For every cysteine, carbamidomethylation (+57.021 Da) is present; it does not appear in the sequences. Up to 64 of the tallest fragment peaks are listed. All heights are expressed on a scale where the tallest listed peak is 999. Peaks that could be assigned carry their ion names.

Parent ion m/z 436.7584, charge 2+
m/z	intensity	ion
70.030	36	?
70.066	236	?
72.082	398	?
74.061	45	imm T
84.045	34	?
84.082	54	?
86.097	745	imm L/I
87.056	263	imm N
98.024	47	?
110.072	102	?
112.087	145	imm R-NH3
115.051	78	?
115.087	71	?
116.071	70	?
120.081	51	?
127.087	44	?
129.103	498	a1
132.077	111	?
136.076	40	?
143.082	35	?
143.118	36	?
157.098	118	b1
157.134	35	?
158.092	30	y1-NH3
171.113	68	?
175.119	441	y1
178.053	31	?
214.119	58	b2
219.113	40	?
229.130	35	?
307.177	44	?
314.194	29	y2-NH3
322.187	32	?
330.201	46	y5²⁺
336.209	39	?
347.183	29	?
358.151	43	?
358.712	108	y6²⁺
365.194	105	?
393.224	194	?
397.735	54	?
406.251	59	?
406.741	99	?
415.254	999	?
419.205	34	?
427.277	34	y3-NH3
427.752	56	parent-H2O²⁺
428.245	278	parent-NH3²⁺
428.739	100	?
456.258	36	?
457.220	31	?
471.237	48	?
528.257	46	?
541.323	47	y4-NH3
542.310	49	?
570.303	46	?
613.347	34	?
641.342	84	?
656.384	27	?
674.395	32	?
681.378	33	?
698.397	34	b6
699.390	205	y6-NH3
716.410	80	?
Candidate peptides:
1. (carb)-IGTNLRR [0.85]
PTMs: carbamylation on the N-terminus
Theoretical neutral mass: 871.4988 Da
Bonds covered: 3 of 6
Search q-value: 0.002
Source protein: RsbT co-antagonist protein RsbRD N-terminal domain-containing protein (NITINOP_2676, A0A0S4KW83)
Species: Candidatus Nitrospira

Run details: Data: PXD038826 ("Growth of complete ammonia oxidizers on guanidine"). The sample derives from Candidatus Nitrospira inopinata. Enzyme used for proteolysis: trypsin. Spectra were recorded on Q Exactive HF using HCD fragmentation.